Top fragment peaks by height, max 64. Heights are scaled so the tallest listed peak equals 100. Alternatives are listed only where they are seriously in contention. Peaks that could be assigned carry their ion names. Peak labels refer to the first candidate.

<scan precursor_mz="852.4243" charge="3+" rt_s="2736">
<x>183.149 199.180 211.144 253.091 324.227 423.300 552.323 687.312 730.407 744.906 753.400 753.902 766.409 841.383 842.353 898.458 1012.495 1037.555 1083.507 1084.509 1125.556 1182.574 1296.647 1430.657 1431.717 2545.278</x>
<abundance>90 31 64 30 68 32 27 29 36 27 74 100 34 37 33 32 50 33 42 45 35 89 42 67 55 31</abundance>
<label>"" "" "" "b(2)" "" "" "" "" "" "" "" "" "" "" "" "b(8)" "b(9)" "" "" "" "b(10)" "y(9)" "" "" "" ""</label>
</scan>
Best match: DHAFLTVNNIFTEEMIQEYIK
Probability: 0.90
Modifications: none
Elemental formula: C116H175N27O36S
Calculated mass: 2554.2414 Da
Cleavages seen: 5 of 20
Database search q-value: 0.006
Neutral mass: 2554.251 Da
Residues the ladder does not order: D1-H2, A3-N8, F11-T12, E13-K21

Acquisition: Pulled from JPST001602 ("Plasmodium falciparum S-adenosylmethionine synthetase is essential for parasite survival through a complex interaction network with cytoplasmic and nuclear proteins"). Conditions of this sample: organism: Plasmodium falciparum; strain: NF54; extract: streptavidin pull-down of biotinylated proteins; method: nanoLC-MS/MS Orbitrap Exploris 480 DDA positive mode. The proteins were cleaved with trypsin. The fragmentation method was HCD.